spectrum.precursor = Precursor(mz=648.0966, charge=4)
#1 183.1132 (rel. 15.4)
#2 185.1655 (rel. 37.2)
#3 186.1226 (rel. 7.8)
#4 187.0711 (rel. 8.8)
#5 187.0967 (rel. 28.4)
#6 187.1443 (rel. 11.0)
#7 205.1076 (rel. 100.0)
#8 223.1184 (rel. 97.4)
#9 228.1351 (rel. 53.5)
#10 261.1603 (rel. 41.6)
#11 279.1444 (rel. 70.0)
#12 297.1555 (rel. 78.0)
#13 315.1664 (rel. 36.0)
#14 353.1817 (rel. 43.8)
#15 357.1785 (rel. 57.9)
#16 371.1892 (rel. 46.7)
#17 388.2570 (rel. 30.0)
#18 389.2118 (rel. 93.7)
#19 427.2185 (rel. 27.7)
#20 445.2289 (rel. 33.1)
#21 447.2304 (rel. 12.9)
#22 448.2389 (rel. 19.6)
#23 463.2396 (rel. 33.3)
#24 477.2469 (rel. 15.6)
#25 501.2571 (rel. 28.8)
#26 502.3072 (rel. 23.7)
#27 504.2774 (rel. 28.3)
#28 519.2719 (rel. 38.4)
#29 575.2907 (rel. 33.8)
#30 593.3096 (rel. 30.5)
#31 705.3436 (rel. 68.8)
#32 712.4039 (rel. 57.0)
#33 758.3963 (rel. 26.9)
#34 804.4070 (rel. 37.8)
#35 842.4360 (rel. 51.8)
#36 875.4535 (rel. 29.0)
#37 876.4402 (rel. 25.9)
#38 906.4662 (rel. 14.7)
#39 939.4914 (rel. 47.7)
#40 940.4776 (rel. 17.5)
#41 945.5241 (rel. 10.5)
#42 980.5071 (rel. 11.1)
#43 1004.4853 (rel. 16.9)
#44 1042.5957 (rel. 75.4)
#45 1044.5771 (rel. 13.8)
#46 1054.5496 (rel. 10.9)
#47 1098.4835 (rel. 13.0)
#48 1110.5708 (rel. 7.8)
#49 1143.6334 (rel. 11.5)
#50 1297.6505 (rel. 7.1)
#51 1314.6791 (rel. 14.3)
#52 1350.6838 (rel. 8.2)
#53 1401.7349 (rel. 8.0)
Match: INEIKNPPPANSGNTPNTLLDKNK
Probability: 0.99
Mods: none; Formula: C111H185N33O38; Theoretical neutral mass: 2588.3558 Da; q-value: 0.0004; Protein match: Merozoite surface protein 1 (MSP1, Q8I0U8); Location: 337-360; Protein's organism: Plasmodium falciparum; Precursor neutral mass: 2588.357 Da
Annotated peaks:
b2 228.1351
y2 261.1603
b3 357.1785
int. PPPAN 477.2469
y4 504.2774
b6 712.4039
y14²⁺ 758.3963
y16²⁺ 842.4360
y18²⁺ 939.4914
y8 945.5241
y9 1042.5957
y10 1143.6334
y12-NH3 1297.6505
y12 1314.6791
y13 1401.7349

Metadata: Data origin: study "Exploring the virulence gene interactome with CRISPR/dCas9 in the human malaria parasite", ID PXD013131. organism=Plasmodium falciparum 3D7. Sample conditions: strain: 3D7. The peptides result from digestion with trypsin. MS2 spectra: HCD, acquired on Q Exactive HF-X.